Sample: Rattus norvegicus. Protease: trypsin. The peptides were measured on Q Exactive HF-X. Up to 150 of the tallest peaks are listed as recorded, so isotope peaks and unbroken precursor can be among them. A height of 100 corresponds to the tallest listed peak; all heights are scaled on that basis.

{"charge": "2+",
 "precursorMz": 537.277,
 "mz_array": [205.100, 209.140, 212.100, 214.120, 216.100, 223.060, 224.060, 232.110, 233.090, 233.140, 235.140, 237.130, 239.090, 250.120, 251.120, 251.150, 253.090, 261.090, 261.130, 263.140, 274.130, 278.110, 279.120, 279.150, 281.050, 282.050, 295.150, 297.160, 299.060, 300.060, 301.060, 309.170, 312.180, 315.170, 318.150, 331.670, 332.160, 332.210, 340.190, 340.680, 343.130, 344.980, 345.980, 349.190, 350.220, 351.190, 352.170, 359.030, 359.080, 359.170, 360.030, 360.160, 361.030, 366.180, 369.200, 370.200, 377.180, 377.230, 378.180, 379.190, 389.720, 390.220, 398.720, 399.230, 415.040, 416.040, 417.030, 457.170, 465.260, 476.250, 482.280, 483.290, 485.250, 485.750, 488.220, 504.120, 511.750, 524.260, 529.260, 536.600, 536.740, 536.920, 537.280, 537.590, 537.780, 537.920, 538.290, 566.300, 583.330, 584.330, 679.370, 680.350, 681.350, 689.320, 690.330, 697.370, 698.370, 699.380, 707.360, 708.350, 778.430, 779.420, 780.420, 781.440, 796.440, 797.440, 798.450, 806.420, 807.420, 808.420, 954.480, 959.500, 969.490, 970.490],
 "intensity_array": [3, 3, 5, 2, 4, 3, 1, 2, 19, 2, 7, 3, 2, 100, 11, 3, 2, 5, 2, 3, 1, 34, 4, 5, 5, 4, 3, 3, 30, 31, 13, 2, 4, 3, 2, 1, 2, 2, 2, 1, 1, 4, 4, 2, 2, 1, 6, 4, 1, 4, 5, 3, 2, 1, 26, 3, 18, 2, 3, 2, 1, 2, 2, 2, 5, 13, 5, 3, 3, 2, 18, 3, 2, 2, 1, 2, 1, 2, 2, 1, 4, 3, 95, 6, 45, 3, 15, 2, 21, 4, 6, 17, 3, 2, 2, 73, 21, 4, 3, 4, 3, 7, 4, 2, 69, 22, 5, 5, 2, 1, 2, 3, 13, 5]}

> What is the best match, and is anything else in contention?
NYVNTIGHR (confident, 99%)

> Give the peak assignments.
250.120 (a(2)), 261.090 (b(2)-NH3), 263.140 (internal-YV), 278.110 (b(2)), 295.150 (y(2)-NH3), 312.180 (y(2)), 340.190 (y(6)-H2O^2+), 340.680 (y(6)-NH3^2+), 349.190 (y(6)^2+), 351.190 (y(3)-H2O), 352.170 (y(3)-NH3), 359.170 (b(3)-H2O), 360.160 (b(3)-NH3), 369.200 (y(3)), 370.200 (y(3) 13C), 377.180 (b(3)), 378.180 (b(3) 13C), 389.720 (y(7)-H2O^2+), 398.720 (y(7)^2+), 465.260 (y(4)-NH3), 482.280 (y(4)), 566.300 (y(5)-NH3), 583.330 (y(5)), 584.330 (y(5) 13C), 679.370 (y(6)-H2O), 680.350 (y(6)-NH3), 681.350 (y(6)-NH3 13C), 697.370 (y(6)), 698.370 (y(6) 13C), 778.430 (y(7)-H2O), 779.420 (y(7)-NH3), 780.420 (y(7)-NH3 13C), 796.440 (y(7)), 797.440 (y(7) 13C), 798.450 (y(7) 13C2), 959.500 (y(8))

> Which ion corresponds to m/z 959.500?
It is y(8) at m/z 959.500: the last 8 residues (YVNTIGHR), charge 1+.

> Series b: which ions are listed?
b2 and b3.

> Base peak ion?
m/z 250.120 represents a(2), namely the first 2 residues (NY), charge 1+, minus CO.